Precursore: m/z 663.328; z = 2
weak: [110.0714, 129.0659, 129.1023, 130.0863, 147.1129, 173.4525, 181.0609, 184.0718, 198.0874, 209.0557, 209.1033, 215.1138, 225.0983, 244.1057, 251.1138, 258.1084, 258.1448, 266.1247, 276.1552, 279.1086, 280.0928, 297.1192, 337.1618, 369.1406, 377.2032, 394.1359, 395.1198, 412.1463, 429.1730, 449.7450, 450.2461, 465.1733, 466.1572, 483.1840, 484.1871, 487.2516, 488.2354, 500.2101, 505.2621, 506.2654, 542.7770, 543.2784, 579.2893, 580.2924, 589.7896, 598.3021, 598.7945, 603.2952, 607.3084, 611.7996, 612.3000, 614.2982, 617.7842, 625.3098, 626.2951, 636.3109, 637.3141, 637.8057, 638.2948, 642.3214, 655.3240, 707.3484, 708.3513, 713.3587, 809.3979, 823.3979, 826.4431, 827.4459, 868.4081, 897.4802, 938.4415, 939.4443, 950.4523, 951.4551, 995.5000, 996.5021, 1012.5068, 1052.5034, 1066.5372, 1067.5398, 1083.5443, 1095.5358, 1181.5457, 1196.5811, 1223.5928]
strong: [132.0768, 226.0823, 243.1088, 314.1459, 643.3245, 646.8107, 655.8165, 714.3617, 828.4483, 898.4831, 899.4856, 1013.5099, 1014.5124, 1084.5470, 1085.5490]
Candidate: NQADALAHQTEK
Assignment confidence: 99%
Next best: nothing close
Formula: C54H88N18O21; Explained intensity: 31%; Bond coverage: 10 of 11; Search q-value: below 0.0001; From protein: Chaperone protein DnaK (dnaK, A0AA86AMD5); Precursor neutral mass: 1324.641 Da
Identified fragments: 243.1088 is b2+ | 226.0823 is b2-NH3+ | 314.1459 is b3+ | 713.3587 is y6+ | 642.3214 is y5+ | 147.1129 is y1+ | 377.2032 is y3+ | 505.2621 is y4+ | 429.1730 is b4+ | 1083.5443 is y10+ | 297.1192 is b3-NH3+ | 826.4431 is y7+ | 129.1023 is y1-H2O+ | 1012.5068 is y9+ | 897.4802 is y8+ | 276.1552 is y2+ | 130.0863 is y1-NH3+ | 215.1138 is a2+ | 110.0714 is imm. H | 412.1463 is b4-NH3+ | 500.2101 is b5+ | 258.1448 is y2-H2O+ | 488.2354 is y4-NH3+ | 487.2516 is y4-H2O+ | 450.2461 is internal-LAHQ | 483.1840 is b5-NH3+ | 337.1618 is internal-AHQ | 225.0983 is b2-H2O+ | 258.1084 is internal-ADA

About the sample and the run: Organisms in this study: Sulfurospirillum multivorans and Sulfurospirillum cavolei NBRC 109482. Proteins were digested with trypsin. Instrument = Orbitrap Fusion; fragmentation = HCD.